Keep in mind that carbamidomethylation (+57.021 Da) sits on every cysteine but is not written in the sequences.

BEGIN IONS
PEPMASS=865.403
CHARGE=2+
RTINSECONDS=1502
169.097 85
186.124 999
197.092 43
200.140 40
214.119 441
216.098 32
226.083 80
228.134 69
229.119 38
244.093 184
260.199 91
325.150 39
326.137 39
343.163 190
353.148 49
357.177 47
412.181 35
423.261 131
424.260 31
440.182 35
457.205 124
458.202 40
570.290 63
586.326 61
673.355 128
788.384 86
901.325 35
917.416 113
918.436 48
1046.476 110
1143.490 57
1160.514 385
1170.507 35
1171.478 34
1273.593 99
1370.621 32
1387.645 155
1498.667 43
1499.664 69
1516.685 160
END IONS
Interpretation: NVENINEEDSYYIK (almost certain, 99%)
Modified residues: none; Backbone bonds with an ion: 10 of 13; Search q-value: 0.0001; Observed mass: 1728.791 Da; Residues the ladder does not order: N1-V2, I13-K14
Peak identities: a2 at 186.124, b2-NH3 at 197.092, internal-NI-CO at 200.140, b2 at 214.119, internal-EN-CO at 216.098, internal-EN-H2O at 226.083, internal-NI at 228.134, internal-VE at 229.119, internal-EN at 244.093, y2 at 260.199, b3-H2O at 325.150, b3-NH3 at 326.137, b3 at 343.163, internal-ENI at 357.177, y3 at 423.261, b4-NH3 at 440.182, b4 at 457.205, b5 at 570.290, y4 at 586.326, y5 at 673.355, y6 at 788.384, y8 at 1046.476, y9-NH3 at 1143.490, y9 at 1160.514, y10 at 1273.593, y11-NH3 at 1370.621, y11 at 1387.645, y12-H2O at 1498.667, y12-NH3 at 1499.664, y12 at 1516.685

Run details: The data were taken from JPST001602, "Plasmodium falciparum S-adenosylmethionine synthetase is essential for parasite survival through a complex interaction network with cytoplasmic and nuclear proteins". Recorded for this sample: organism: Plasmodium falciparum; strain: NF54; extract: streptavidin pull-down of biotinylated proteins; method: nanoLC-MS/MS Orbitrap Exploris 480 DDA positive mode. Digestion was done with trypsin. Method used for fragmentation: HCD.